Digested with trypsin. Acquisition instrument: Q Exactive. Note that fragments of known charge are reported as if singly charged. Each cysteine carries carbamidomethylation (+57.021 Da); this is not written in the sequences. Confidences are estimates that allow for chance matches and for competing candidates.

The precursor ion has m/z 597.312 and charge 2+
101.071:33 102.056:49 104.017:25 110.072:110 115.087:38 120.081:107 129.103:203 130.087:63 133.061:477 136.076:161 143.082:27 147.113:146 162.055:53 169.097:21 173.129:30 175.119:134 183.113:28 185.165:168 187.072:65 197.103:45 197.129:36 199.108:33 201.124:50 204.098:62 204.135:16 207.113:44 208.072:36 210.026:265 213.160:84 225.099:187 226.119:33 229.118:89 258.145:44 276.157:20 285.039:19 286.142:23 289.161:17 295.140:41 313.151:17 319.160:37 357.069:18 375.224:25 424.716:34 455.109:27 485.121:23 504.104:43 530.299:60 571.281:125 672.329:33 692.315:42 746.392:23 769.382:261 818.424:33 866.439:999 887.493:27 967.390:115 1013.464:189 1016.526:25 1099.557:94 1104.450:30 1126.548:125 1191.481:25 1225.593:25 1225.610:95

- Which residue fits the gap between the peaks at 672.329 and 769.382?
  Gap 97.053: proline (P), residue mass 97.053.

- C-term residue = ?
  It is arginine (R).

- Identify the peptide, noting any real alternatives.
  LDVPPTPSPDR
Match probability: 99%

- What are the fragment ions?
  y1+ (175.119), y5+ (571.281), y5++ (286.142), y6+ (672.329), y7+ (769.382), y8+ (866.439), b2+ (229.118), y8-H2O++ (424.716), a2+ (201.124)